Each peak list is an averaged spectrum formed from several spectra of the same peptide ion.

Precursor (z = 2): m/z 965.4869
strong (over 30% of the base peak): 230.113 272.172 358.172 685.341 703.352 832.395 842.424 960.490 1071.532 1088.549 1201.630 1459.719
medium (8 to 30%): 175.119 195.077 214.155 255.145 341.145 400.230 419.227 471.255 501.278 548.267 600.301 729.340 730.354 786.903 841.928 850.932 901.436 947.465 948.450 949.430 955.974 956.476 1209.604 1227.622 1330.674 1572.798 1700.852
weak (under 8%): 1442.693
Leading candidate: TQQIEELQKEW[Oxidation]TQPR
Reliability: 99%
Mods: oxidation on W11 | Chemical formula: C83H132N24O29 | Explained intensity: 86% | Backbone bonds with an ion: 13 of 14 | Source protein: Isocitrate lyase (aceA, P0A9G6) | Protein positions: 5-19 | Stretches of unproven order: T1-Q2
Ion assignments: 685.341 (y5-H2O), 272.172 (y2), 358.172 (b3), 230.113 (b2), 1459.719 (y11), 1088.549 (y8), 960.490 (y7), 832.395 (y6), 703.352 (y5), 1201.630 (y9), 842.424 (b7), 1330.674 (y10), 1227.622 (b10), 1572.798 (y12), 956.476 (precursor-H2O 2+), 175.119 (y1), 471.255 (b4), 850.932 (y13 2+), 729.340 (b6), 1700.852 (y13), 501.278 (y4), 600.301 (b5), 841.928 (y13-H2O 2+), 400.230 (y3), 255.145 (y2-NH3), 341.145 (b3-NH3), 730.354 (b6 isotope), 1209.604 (b10-H2O), 786.903 (y12 2+), 1442.693 (y11-NH3)

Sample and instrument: Biological source: Escherichia coli. Fragmentation mode: HCD.